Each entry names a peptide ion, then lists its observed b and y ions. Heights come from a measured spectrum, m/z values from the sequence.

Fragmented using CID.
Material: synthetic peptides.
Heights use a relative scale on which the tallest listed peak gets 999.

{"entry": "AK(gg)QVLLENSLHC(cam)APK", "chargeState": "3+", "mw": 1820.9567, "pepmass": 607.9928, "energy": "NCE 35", "Mz": [244.166, 271.158, 306.650, 314.182, 315.203, 363.192, 406.708, 442.241, 448.764, 463.729, 475.233, 528.251, 541.309, 549.301, 584.793, 612.292, 641.335, 654.393, 674.373, 690.869, 725.376, 754.898, 767.477, 789.906, 812.408, 838.433, 875.967, 896.520, 926.451, 1055.494, 1168.578, 1210.679, 1281.662], "h": [60, 110, 30, 90, 40, 20, 50, 100, 20, 120, 100, 100, 90, 50, 320, 30, 250, 100, 30, 360, 80, 999, 80, 90, 60, 30, 30, 30, 90, 50, 10, 10, 10], "label": ["y2", "b4++", "y5++", "b2", "y3", "y6++", "y7++", "b3", "b7++", "y8++", "y4", "y9++", "b4", "b9++", "y10++", "y5", "y11++", "b5", "b11++", "y12++", "y6", "y13++", "b6", "b13++", "y7", "b14++", "y14++", "b7", "y8", "y9", "y10", "b10", "y11"]}

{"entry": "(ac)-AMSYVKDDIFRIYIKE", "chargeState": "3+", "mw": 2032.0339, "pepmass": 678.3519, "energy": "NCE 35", "Mz": [245.095, 276.155, 332.127, 333.197, 389.239, 411.248, 476.708, 484.782, 495.191, 533.250, 541.324, 552.303, 594.259, 598.837, 656.351, 665.387, 684.834, 720.398, 741.376, 769.932, 821.488, 822.908, 837.381, 851.464, 879.450, 894.980, 943.498, 952.408, 960.500, 968.556, 1065.492, 1081.641, 1196.667, 1212.561, 1311.694, 1368.662, 1481.746, 1644.809], "h": [133, 184, 122, 20, 51, 10, 479, 20, 184, 41, 418, 41, 184, 357, 367, 102, 102, 194, 234, 693, 347, 469, 194, 571, 999, 805, 999, 428, 204, 41, 20, 20, 20, 10, 20, 10, 10, 10], "label": ["b2", "y2", "b3", "y5++", "y3", "y6++", "b8++", "y7++", "b4", "b9++", "y8++", "y4", "b5", "y9++", "y10++", "y5", "b11++", "y11++", "b12++", "y12++", "y6", "b13++", "b7", "y13++", "b14++", "y14++", "b15++", "b8", "y15++", "y7", "b9", "y8", "y9", "b10", "y10", "b11", "b12", "b13"]}

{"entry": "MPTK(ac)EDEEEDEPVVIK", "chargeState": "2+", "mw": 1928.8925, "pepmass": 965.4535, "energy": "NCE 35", "Mz": [330.148, 359.265, 458.334, 500.254, 555.386, 566.229, 623.743, 629.296, 651.309, 684.429, 688.264, 715.830, 736.790, 744.323, 786.325, 799.456, 800.883, 835.859, 851.407, 873.366, 892.401, 899.933, 928.499, 1002.408, 1057.541, 1131.451, 1186.584, 1246.478, 1301.611, 1375.521, 1430.653, 1472.573, 1571.642, 1600.759, 1670.710, 1701.807, 1783.794, 1798.859], "h": [50, 170, 30, 140, 749, 30, 20, 290, 10, 480, 70, 10, 80, 340, 120, 400, 180, 80, 160, 210, 20, 949, 509, 290, 470, 250, 470, 769, 909, 999, 739, 10, 280, 200, 260, 150, 100, 20], "label": ["b3", "y3", "y4", "b4", "y5", "b9++", "b10++", "b5", "y11++", "y6", "b11++", "y12++", "b12++", "b6", "b13++", "y7", "y13++", "b14++", "y14++", "b7", "b15++", "y15++", "y8", "b8", "y9", "b9", "y10", "b10", "y11", "b11", "y12", "b12", "b13", "y13", "b14", "y14", "b15", "y15"]}

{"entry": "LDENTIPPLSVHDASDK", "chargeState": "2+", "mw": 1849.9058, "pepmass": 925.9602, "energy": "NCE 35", "Mz": [472.204, 573.251, 583.296, 658.846, 672.295, 686.336, 747.383, 811.905, 858.395, 993.525, 1068.532, 1165.585, 1278.669, 1431.711], "h": [20, 30, 20, 30, 20, 110, 20, 50, 30, 10, 20, 999, 20, 10], "label": ["b4", "b5", "y11++", "b12++", "y6", "b6", "y14++", "y15++", "y8", "b9", "y10", "y11", "y12", "b13"]}

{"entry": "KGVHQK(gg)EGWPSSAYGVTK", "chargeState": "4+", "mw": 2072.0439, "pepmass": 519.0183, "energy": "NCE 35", "Mz": [248.160, 275.658, 284.160, 285.192, 307.835, 319.679, 347.229, 363.195, 388.868, 396.727, 404.250, 406.711, 421.219, 422.251, 450.230, 455.237, 461.249, 479.241, 489.759, 502.920, 548.277, 550.310, 551.274, 557.274, 567.314, 576.788, 582.799, 596.960, 609.304, 629.983, 631.325, 638.351, 641.309, 642.987, 648.990, 674.841, 718.357, 725.383, 753.876, 792.448, 812.415, 826.407, 863.918, 909.468], "h": [30, 10, 60, 20, 80, 40, 30, 120, 170, 40, 210, 60, 360, 150, 999, 340, 70, 150, 30, 380, 30, 10, 60, 170, 380, 40, 559, 20, 50, 30, 40, 160, 10, 420, 100, 110, 80, 340, 170, 10, 80, 40, 10, 20], "label": ["y2", "b5++", "y5++", "b3", "b7+++", "y6++", "y3", "y7++", "b9+++", "b6++", "y4", "y8++", "b10+++", "b4", "b11+++", "y9++", "b7++", "b12+++", "b8++", "b13+++", "y10++", "b5", "y14+++", "b14+++", "y5", "y11++", "b9++", "y15+++", "b16+++", "y16+++", "b10++", "y6", "y12++", "b17+++", "y17+++", "b11++", "b12++", "y7", "b13++", "b6", "y8", "y14++", "b15++", "y9"]}

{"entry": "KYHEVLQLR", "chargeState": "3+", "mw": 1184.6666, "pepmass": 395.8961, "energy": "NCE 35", "Mz": [175.119, 208.634, 215.116, 265.176, 279.637, 288.203, 292.166, 314.711, 329.171, 379.232, 385.713, 416.262, 429.224, 447.761, 449.743, 506.285, 529.346, 558.267, 628.414, 657.336, 757.457], "h": [60, 20, 30, 160, 80, 220, 30, 160, 330, 50, 290, 509, 90, 50, 60, 30, 999, 70, 100, 50, 30], "label": ["y1", "y3++", "b3++", "y4++", "b4++", "y2", "b2", "y5++", "b5++", "y6++", "b6++", "y3", "b3", "y7++", "b7++", "b8++", "y4", "b4", "y5", "b5", "y6"]}

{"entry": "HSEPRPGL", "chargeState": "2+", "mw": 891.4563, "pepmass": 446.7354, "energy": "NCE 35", "Mz": [225.098, 226.100, 286.176, 354.141, 381.188, 539.330, 607.295, 668.373, 755.405], "h": [330, 30, 110, 230, 170, 999, 50, 350, 619], "label": ["b2", "b4++", "y3", "b3", "b7++", "y5", "b5", "y6", "y7"]}

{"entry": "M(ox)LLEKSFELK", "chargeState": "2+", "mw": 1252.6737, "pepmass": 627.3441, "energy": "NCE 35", "Mz": [260.197, 261.127, 374.211, 389.239, 497.284, 497.749, 503.253, 536.308, 554.291, 751.435, 865.449, 880.477, 993.562, 994.491, 1107.575], "h": [451, 226, 290, 32, 129, 64, 129, 64, 64, 354, 32, 548, 516, 999, 290], "label": ["y2", "b2", "b3", "y3", "y8++", "b8++", "b4", "y4", "b9++", "y6", "b7", "y7", "y8", "b8", "b9"]}

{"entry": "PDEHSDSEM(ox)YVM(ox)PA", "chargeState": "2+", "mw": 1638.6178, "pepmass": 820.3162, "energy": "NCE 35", "Mz": [334.143, 433.212, 479.188, 596.275, 604.214, 653.748, 681.247, 714.276, 727.266, 743.310, 768.279, 771.790, 775.792, 897.322, 959.385, 1044.357, 1161.444, 1207.421, 1306.489, 1453.525], "h": [140, 10, 20, 60, 40, 110, 80, 50, 999, 50, 30, 30, 110, 60, 20, 120, 20, 70, 460, 649], "label": ["y3", "y4", "b4", "y5", "b10++", "b11++", "b6", "y12++", "b12++", "y6", "b7", "y13++", "b13++", "b8", "y8", "b9", "y10", "b10", "b11", "b12"]}

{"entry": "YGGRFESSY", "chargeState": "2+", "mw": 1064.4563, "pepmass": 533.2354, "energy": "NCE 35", "Mz": [182.081, 221.092, 269.113, 356.145, 399.182, 423.193, 434.215, 442.698, 451.704, 485.188, 581.283, 632.256, 710.326, 788.357, 797.358, 845.379, 884.390, 902.400], "h": [420, 60, 280, 180, 50, 20, 190, 999, 190, 50, 80, 80, 649, 30, 460, 150, 829, 190], "label": ["y1", "b2", "y2", "y3", "b7++", "y7++", "b4", "b8++", "y8++", "y4", "b5", "y5", "b6", "y6", "b7", "y7", "b8", "y8"]}